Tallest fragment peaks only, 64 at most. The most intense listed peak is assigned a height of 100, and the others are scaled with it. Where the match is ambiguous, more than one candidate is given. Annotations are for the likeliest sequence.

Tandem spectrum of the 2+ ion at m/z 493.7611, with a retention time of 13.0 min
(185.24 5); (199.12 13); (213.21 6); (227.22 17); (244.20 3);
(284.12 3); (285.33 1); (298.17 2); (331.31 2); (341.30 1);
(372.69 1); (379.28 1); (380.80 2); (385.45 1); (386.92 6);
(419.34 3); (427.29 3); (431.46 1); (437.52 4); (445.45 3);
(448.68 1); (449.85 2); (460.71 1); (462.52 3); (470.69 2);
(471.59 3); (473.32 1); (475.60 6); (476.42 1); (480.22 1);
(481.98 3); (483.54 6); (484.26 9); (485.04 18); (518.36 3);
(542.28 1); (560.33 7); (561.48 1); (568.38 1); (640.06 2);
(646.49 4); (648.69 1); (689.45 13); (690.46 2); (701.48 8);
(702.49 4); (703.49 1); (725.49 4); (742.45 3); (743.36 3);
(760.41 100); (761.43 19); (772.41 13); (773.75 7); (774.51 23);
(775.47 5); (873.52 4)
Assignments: y_2 at 244.20, y_6 at 560.33, y_7 at 689.45, y_8 at 760.41, y_9 at 873.52, b_2 at 227.22, b_3 at 298.17, y_8-18 at 742.45, b_8-18 at 725.49, a_2 at 199.12, p-18^2+ at 485.04, y_6 iso1 at 561.48, y_7 iso1 at 690.46, y_8 iso1 at 761.43
ID: LLAEDGGSPK [firm]
Mods: none
Precursor error: -0.4 ppm
Share of listed intensity explained: 56%
Backbone bonds with an ion: 5 of 9
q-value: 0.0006
Precursor neutral mass: 985.508 Da

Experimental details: Organism: Magallana gigas. Conditions of this sample: material: gill mitochondria. The sample was digested using trypsin. Note that fragmentation was by CID. Fragment tolerance: 0.5 m/z.